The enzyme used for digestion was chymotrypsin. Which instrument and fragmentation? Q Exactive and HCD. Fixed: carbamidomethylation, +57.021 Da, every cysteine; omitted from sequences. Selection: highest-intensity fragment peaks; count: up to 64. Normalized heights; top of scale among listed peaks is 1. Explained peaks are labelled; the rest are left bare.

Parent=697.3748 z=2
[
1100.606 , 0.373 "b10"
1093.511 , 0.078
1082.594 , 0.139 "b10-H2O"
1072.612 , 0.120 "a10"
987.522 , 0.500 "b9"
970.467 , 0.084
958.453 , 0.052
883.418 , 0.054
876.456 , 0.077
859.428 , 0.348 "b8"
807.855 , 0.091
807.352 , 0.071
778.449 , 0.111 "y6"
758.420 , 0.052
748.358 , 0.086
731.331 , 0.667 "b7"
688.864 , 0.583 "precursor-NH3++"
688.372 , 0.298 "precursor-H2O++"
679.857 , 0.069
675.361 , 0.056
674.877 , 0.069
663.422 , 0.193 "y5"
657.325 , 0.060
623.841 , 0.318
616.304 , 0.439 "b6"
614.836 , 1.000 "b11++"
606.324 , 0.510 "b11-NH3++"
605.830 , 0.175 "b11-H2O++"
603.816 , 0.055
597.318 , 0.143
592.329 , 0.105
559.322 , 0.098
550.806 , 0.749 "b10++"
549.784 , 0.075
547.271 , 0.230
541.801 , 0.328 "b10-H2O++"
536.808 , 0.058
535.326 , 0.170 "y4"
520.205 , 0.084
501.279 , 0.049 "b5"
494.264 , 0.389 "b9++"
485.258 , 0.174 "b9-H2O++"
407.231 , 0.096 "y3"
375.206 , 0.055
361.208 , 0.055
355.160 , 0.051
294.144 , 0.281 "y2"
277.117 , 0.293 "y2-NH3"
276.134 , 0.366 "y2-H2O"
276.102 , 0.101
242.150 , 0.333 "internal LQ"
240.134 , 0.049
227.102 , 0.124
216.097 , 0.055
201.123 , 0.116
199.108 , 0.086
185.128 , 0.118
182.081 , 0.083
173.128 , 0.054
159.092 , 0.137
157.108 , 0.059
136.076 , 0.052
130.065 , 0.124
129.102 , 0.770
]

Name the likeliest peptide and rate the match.
RTATADDKKLQF
Confidence in the match: 0.99

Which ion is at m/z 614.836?
The m/z 614.836 peak is b11++, meaning the first 11 residues (RTATADDKKLQ), charge 2+.

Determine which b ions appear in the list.
b5, b6, b7, b8, b9, b10 and b11.

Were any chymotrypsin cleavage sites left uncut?
Missed sites: 1, after L10.